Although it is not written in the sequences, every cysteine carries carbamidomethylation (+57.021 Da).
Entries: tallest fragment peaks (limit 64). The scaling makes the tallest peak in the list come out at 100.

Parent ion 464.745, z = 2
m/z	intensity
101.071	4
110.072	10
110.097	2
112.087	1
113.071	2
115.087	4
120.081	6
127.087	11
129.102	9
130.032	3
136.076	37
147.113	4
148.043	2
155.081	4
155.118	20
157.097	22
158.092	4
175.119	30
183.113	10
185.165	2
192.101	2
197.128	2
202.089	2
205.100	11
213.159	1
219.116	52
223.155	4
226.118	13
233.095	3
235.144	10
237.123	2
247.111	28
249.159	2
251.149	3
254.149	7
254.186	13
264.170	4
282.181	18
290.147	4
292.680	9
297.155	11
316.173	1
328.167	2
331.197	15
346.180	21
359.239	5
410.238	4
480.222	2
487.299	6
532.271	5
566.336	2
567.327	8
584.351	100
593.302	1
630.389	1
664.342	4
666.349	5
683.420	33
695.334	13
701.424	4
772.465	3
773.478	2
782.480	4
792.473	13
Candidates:
#1 VYFSTPSK - 90%
Mods: none; Formula: C44H65N9O13; Intensity explained: 15%; Cleavages seen: 4 of 7; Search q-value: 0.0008; From protein: Sco1 (NCU03177, Q7SEV5); Observed mass: 927.475 Da
Matched peaks: y1 147.113, y3 331.197, y6 666.349, b6 695.334, y1-H2O 129.102, a2 235.144, imm F 120.081, imm Y 136.076

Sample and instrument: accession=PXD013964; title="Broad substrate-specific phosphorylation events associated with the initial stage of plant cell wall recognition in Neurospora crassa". The biological material was derived from Neurospora crassa. Conditions of this sample: strain: FGSC 2489; genotype: wild type; medium: Vogel's salts, pre-grown on 2% sucrose; treatment: glucomannodextrins; dose: 2 mM; time: 2 minute. Enzyme: trypsin. Measured on Q Exactive.